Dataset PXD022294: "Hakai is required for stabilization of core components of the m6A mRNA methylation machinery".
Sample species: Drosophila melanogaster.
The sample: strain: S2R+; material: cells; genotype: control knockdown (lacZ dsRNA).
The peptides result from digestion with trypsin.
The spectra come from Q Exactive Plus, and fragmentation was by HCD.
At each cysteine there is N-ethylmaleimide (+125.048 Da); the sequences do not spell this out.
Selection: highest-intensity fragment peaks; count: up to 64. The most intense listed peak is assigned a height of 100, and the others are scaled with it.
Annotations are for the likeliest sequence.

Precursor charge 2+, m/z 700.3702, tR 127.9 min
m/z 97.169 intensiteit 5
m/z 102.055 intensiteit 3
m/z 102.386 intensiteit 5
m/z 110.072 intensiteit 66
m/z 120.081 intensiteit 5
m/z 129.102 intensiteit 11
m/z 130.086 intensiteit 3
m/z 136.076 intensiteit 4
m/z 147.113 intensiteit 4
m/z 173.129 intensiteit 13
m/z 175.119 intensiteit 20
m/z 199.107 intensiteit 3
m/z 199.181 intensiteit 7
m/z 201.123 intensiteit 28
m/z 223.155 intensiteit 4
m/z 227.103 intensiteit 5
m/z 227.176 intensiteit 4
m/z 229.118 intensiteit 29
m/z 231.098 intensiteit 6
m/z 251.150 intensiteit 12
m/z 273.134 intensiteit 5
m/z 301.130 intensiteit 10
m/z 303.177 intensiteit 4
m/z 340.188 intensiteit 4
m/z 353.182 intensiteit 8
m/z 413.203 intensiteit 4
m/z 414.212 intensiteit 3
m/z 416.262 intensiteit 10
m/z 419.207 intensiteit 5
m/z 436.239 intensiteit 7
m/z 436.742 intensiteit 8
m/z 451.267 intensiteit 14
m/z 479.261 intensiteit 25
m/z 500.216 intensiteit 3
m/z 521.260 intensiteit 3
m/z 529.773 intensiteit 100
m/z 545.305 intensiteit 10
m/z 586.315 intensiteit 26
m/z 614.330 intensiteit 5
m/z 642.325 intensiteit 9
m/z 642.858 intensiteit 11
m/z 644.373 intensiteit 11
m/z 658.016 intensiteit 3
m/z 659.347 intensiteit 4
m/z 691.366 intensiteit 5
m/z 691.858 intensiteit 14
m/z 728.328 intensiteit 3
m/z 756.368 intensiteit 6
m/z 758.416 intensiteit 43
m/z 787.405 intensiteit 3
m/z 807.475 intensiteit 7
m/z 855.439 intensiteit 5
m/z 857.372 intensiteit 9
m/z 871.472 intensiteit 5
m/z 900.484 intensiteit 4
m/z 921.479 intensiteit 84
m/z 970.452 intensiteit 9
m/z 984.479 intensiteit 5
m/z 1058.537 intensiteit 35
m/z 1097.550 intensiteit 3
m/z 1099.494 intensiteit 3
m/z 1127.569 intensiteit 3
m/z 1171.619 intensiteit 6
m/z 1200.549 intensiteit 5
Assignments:
mz,ion
175.119,y1
303.177,y2
416.262,y3
545.305,y4
644.373,y5
758.416,y6
921.479,y7
1058.537,y8
529.773,y8 2+
1171.619,y9
586.315,y9 2+
642.858,y10 2+
229.118,b2
479.261,b4
642.325,b5
756.368,b6
855.439,b7
984.479,b8
521.260,y8-NH3 2+
201.123,a2
451.267,a4
614.330,a5
691.366,precursor-H2O 2+
691.858,precursor-NH3 2+
199.181,int(LL-CO)
223.155,int(LH-CO)
227.176,int(LL)
251.150,int(LH)
273.134,int(HY-CO)
301.130,int(HY)
414.212,int(LHY)
102.055,imm(E)
110.072,imm(H)
136.076,imm(Y)
Peptide candidates:
* DLLHYNVEIQR [very strong, 99%]
PTMs: none
Molecular formula: C62H98N18O19
Monoisotopic mass: 1398.7256 Da
Explained intensity: 79%
Bond coverage: 10 of 10
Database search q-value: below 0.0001
Source protein: E3 ubiquitin-protein ligase listerin (Ltn1, Q9VW09)
Position in protein: 1196-1206
Protein's organism: Drosophila melanogaster
Observed mass: 1398.726 Da
Order taken from the database: none
Likely interfering peptide: SLTEIEADMYTK (2+, m/z 700.83): y1 147.113, y6 728.328, y7 857.372, y8 970.452, y9 1099.494, y10 1200.549